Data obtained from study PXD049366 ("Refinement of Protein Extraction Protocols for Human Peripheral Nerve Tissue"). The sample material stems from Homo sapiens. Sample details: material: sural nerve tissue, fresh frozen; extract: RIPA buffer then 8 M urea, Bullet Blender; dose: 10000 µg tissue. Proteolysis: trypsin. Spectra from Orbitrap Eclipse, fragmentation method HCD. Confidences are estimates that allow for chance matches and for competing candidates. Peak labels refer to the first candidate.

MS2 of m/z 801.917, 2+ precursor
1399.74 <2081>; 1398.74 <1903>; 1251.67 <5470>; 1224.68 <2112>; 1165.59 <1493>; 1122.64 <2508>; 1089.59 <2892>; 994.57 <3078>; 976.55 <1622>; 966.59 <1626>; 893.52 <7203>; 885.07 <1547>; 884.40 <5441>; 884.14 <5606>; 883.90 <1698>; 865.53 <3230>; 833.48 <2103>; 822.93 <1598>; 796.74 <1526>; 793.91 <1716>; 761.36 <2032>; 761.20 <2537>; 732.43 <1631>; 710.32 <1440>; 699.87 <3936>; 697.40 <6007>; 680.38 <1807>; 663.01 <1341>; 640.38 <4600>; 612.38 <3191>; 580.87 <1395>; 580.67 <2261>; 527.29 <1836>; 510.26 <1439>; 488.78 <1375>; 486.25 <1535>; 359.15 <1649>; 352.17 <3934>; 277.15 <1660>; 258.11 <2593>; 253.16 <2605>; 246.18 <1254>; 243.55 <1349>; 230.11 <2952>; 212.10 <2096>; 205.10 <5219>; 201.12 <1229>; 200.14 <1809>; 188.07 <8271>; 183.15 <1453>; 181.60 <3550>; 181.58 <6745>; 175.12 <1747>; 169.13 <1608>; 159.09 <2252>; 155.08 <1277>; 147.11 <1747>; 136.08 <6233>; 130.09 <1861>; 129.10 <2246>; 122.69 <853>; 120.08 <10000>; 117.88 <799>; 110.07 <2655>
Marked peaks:
  205.10 y(1)
  352.17 y(2)
  710.32 y(5)
  527.29 b(4)
  640.38 b(5)
  697.40 b(6)
  893.52 b(8)
  994.57 b(9)
  1251.67 b(11)
  1398.74 b(12)
  699.87 b(12)++
  253.16 b(2)-NH3
  510.26 b(4)-NH3
  680.38 b(6)-NH3
  976.55 b(9)-H2O
  488.78 b(9)-H2O++
  612.38 a(5)
  359.15 int. TQE
  120.08 immonium F
  159.09 immonium W
  1399.74 b(12) 13C
Match: LREQLGPVTQEFW
Estimated probability: 0.99
Elemental formula: C74H111N19O21
Backbone bonds with an ion: 7 of 12
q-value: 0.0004
From protein: Apolipoprotein A-I (APOA1, P02647)
Position in protein: 84-96
Observed mass: 1601.819 Da
Order taken from the database: L1-Q4, P7-V8, Q10-E11